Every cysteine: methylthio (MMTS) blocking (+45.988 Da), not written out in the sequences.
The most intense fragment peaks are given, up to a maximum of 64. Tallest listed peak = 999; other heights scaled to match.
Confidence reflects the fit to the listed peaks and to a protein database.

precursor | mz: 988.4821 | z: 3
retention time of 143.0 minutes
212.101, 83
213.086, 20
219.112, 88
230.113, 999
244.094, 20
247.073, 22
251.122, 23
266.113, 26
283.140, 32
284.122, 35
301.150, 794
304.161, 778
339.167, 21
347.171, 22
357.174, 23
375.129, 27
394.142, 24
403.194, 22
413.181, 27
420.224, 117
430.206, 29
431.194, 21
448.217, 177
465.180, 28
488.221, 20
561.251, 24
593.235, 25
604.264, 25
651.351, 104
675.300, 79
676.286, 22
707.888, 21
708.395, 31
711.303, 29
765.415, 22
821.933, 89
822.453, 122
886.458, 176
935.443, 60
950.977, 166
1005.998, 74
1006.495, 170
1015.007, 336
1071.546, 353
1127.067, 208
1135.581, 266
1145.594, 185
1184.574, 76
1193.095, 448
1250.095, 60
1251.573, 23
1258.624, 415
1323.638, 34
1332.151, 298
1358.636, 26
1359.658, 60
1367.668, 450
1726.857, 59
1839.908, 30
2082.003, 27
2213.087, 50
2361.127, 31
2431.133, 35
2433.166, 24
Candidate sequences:
  TQAFMDQLQEENNIRPIFIAANDER, probability 99%
Calculated monoisotopic mass: 2962.4243 Da
Precursor error: +0.1 ppm
Matched intensity: 91%
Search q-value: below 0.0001
From protein: Mitofusin FZO1 (FZO1, P38297)
Precursor neutral mass: 2962.424 Da
Annotation: 304.16 = y2 +ER, 604.26 = y5 +AND, 675.30 = y6 +A, 1145.59 = y10, 651.35 = y11^2 +R, 707.89 = y12^2 +I, 821.93 = y14^2 +NN, 886.46 = y15^2 +E, 950.98 = y16^2 +E, 1071.55 = y18^2 +LQ, 1135.58 = y19^2 +Q, 1193.10 = y20^2 +D, 1258.62 = y21^2 +M, 1332.15 = y22^2 +F, 1367.67 = y23^2 +A, 230.11 = b2 +TQ, 301.15 = b3 +A, 448.22 = b4 +F, 935.44 = b8, 1015.01 = b17^2, 1127.07 = y19-NH3^2, 1184.57 = y20-NH3^2, 1250.10 = y21-NH3^2, 1323.64 = y22-NH3^2, 1358.64 = y23-H2O^2, 212.10 = b2-H2O, 213.09 = b2-NH3, 283.14 = b3-H2O, 284.12 = b3-NH3, 430.21 = b4-H2O, 431.19 = b4-NH3, 561.25 = b5-H2O, 676.29 = b6-H2O, 1006.00 = b17-H2O^2, 1006.50 = b17-NH3^2, 420.22 = a4, 219.11 = int. AF, 244.09 = int. DQ, 247.07 = int. MD, 347.17 = int. QAF, 357.17 = int. DQL, 394.14 = int. FMD, 465.18 = int. AFMD, 708.40 = y12^2+i

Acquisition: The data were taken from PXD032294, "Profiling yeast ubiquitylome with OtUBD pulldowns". The sample was obtained from Saccharomyces cerevisiae. Sample conditions: material: whole cell lysate, affinity pulldown eluate; medium: YPD; time: mid-exponential phase. Cleavage enzyme: trypsin. Acquired on Q Exactive.